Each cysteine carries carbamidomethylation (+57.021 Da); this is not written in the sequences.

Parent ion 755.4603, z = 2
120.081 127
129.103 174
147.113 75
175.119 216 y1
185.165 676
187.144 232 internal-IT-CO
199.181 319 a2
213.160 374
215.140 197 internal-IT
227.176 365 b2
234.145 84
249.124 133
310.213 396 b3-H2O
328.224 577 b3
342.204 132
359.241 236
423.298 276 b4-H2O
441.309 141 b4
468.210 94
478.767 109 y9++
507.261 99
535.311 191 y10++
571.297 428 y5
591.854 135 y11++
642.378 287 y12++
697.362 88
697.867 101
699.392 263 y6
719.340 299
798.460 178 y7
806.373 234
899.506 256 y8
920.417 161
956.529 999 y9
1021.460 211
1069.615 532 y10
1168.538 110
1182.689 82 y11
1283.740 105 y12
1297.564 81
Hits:
  LITILGTVKPNANR [99%]
Mods: none | Calculated mass: 1508.9039 Da | Explained intensity: 64% | Bonds covered: 9 of 13 | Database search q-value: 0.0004 | From protein: Galectin-3 (LGALS3, P17931) | Species: Homo sapiens | Measured neutral mass: 1508.906 Da | Peptide ends: one end was not made by the enzyme | Stretches of unproven order: P10-N13

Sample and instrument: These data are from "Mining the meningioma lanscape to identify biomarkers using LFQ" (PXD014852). Biological source: Homo sapiens. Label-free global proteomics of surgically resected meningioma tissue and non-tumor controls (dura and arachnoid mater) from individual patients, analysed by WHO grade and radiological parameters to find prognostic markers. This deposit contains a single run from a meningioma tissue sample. Conditions of this sample: material: brain tumor tissue; clinical group: meningioma. Enzyme: trypsin. Acquired on Q Exactive with HCD.